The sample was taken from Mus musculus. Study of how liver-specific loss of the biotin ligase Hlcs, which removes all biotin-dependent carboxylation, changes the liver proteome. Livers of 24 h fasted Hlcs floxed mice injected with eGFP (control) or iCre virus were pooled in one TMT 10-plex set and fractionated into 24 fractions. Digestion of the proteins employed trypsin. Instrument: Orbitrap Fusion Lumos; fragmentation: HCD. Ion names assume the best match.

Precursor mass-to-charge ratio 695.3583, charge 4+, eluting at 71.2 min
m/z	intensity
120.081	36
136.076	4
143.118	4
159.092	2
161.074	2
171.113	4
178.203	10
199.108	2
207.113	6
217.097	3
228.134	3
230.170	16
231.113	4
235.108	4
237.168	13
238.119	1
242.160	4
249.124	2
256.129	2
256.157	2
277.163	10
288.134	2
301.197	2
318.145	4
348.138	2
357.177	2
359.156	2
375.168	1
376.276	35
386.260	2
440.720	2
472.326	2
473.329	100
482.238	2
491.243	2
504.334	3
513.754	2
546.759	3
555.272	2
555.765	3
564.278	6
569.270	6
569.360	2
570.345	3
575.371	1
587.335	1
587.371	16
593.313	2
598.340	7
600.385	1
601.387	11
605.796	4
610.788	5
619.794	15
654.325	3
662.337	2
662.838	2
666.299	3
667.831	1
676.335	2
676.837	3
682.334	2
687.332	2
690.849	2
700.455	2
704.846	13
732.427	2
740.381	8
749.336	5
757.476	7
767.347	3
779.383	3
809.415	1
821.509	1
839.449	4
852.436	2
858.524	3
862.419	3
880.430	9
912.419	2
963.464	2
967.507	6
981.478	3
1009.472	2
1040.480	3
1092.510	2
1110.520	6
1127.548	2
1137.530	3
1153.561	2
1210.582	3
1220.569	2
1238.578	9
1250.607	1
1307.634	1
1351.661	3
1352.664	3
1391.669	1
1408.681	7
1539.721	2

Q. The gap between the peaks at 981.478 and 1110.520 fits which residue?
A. The residue mass of glutamate (E) is 129.043, which matches the gap of 129.042.

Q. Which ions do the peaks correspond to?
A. {"y1 +K(+229.16)": 376.276, "y2 +P": 473.329, "y2++": 237.168, "y3 +N": 587.371, "y4 +L": 700.455, "y5 +G": 757.476, "y6 +T": 858.524, "b2 +TP": 199.108, "b3 +G": 256.129, "b4 +T": 357.177, "b7 +WSH": 767.347, "b8 +I": 880.430, "b8++": 440.720, "b9 +T": 981.478, "b9++": 491.243, "b10 +E": 1110.520, "b10++": 555.765, "b11 +Q": 1238.578, "b11++": 619.794, "b12 +I": 1351.661, "b12++": 676.335, "b13 +G": 1408.681, "b13++": 704.846, "b14 +M": 1539.721, "y3-H2O": 569.360, "y3-NH3": 570.345, "b3-H2O": 238.119, "b7-H2O": 749.336, "b7-H2O++": 375.168, "b8-H2O": 862.419, "b9-H2O": 963.464, "b9-H2O++": 482.238, "b10-H2O": 1092.510, "b10-H2O++": 546.759, "b11-H2O": 1220.569, "b11-H2O++": 610.788, "b13-NH3": 1391.669, "a2": 171.113, "a3": 228.134, "a8": 852.436, "a11": 1210.582, "parent-H2O++++": 690.849, "internal-FS-CO": 207.113, "internal-FS-H2O": 217.097, "internal-FT-H2O": 231.113, "internal-FS": 235.108, "internal-FT": 249.124, "internal-TW": 288.134, "internal-TEQ": 359.156, "internal-PGTWSH": 666.299, "F immonium": 120.081, "W immonium": 159.092, "whole tag": 230.170, "b12++ iso1": 676.837, "b12 iso1": 1352.664}

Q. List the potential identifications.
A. TPGTWSHITEQIGMFSFTGLNPK(+229.16)
P(correct): 99%
Could also be: -

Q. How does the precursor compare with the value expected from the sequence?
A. Taking 695.3585 as the calculated m/z, the error equals -0.3 ppm.